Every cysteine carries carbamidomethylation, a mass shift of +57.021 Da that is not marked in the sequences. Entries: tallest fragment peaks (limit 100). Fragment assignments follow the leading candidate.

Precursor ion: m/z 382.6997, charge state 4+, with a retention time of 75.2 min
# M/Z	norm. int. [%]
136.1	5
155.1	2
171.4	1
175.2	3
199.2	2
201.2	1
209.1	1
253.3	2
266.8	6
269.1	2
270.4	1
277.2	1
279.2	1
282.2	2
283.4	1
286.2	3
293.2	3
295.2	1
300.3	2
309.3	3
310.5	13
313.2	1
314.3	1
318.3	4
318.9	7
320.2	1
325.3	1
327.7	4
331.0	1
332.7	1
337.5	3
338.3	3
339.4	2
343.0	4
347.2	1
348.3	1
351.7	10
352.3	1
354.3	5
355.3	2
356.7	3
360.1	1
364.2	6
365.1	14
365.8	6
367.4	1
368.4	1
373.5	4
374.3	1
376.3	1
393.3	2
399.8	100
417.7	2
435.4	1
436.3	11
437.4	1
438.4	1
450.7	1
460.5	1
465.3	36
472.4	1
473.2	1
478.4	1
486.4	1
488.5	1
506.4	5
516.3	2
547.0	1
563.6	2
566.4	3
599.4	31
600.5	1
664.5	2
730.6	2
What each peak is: 506.4 (y4), 318.3 (y5²⁺), 399.8 (y6²⁺), 465.3 (y7²⁺), 310.5 (y7³⁺), 365.1 (y8³⁺), 436.3 (b4), 599.4 (b5), 300.3 (b5²⁺), 365.8 (b6²⁺), 136.1 (immonium Y), 437.4 (b4 13C), 600.5 (b5 13C)
Best match: K[+8.0142]ALDYMYEIAHR[+10.0083] (confidence 95%)
PTMs: a heavy SILAC label on K1 and a heavy SILAC label on R12
Molecular formula: C56[13C]12H104N12[15N]6O19S
Error: +1.7 ppm
Bond coverage: 5 of 11
Species: Staphylococcus aureus
Order not shown by the fragments: K1-D4, I9-R12

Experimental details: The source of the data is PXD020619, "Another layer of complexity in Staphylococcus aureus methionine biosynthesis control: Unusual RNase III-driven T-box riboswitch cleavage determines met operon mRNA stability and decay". Derived from Staphylococcus aureus subsp. aureus str. Newman. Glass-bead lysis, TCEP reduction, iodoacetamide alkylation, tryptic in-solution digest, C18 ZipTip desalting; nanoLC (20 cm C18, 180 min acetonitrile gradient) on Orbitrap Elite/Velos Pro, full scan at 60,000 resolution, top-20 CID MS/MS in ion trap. Digestion was done with trypsin. Spectra were acquired by CID fragmentation. Fragment masses are of low resolution, good to about 0.5 m/z.